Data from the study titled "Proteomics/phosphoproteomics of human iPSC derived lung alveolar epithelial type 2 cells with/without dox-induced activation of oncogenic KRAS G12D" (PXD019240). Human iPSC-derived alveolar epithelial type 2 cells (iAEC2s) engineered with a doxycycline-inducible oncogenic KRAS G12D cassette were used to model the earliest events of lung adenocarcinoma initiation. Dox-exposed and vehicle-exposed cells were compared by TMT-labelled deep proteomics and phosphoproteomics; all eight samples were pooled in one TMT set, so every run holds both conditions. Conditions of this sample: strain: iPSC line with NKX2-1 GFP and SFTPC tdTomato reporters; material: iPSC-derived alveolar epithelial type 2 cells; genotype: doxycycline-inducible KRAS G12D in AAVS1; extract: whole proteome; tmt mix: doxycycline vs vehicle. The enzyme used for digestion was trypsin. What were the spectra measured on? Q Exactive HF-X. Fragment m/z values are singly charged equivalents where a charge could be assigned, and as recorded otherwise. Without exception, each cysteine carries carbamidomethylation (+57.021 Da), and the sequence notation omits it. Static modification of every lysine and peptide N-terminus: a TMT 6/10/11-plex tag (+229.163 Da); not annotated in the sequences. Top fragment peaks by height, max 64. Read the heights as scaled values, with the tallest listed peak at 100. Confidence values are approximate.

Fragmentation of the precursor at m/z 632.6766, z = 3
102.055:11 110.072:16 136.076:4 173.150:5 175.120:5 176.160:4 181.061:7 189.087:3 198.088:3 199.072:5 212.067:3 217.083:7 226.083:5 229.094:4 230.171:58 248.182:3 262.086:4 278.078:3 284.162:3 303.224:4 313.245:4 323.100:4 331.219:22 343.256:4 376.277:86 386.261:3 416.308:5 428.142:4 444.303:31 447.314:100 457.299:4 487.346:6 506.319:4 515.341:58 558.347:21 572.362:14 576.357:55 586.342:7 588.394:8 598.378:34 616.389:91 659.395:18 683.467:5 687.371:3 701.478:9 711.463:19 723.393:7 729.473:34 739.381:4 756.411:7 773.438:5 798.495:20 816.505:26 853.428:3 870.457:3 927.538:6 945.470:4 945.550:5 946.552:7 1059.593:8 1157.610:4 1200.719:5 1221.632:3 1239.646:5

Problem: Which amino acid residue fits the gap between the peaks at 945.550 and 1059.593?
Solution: Gap of 114.043 observed, consistent with residue mass 114.043 for asparagine (N).

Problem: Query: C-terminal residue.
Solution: The residue is lysine (K).

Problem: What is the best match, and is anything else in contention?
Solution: TLATLSENNM(+15.99)EAK
Conf.: secure, 99%
Not ruled out: none close

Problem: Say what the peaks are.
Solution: 102.06 [imm. E] | 189.09 [SE-CO internal] | 199.07 [SE-H2O internal] | 217.08 [SE internal] | 229.09 [NN internal] | 230.17 [cleaved tag] | 262.09 [NM(+15.99) internal] | 303.22 [a1] | 331.22 [b1] | 376.28 [y1] | 416.31 [a2] | 444.30 [b2] | 447.31 [y2] | 487.35 [a3] | 515.34 [b3] | 558.35 [y3-H2O] | 576.36 [y3] | 588.39 [a4] | 598.38 [b4-H2O] | 616.39 [b4] | 659.40 [y4-CH4SO] | 701.48 [a5] | 711.46 [b5-H2O] | 723.39 [y4] | 729.47 [b5] | 773.44 [y5-CH4SO] | 798.50 [b6-H2O] | 816.51 [b6] | 927.54 [b7-H2O] | 945.55 [b7] | 1059.59 [b8]